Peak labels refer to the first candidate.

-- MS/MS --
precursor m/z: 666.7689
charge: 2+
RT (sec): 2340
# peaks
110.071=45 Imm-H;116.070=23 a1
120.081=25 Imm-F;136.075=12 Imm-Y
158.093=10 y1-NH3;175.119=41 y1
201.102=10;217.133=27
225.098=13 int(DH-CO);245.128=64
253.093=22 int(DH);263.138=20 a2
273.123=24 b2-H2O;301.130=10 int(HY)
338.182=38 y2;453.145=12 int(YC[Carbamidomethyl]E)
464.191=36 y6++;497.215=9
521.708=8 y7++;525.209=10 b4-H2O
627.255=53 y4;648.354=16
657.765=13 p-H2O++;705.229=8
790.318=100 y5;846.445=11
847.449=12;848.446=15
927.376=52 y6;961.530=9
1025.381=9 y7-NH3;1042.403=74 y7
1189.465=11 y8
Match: [Acetyl]-TFDHYC[Carbamidomethyl]EYR (firm, 99%)
Modified residues: acetylation on the N-terminus and carbamidomethylation on C6
Molecular formula: C59H77N15O19S
Monoisotopic mass: 1331.5241 Da
Bond coverage: 7 of 8
Organism: Homo sapiens
Residues whose order the peaks leave open: C6-E7

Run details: Sample origin: Homo sapiens. Sample conditions: clinical group: histologically normal; time: adult; material: ovary; extract: SDS-PAGE gel protein fractionation; method: gel fractionation, LTQ Orbitrap Elite; fraction: 03. The proteins underwent trypsin digestion. How were the ions fragmented? By HCD.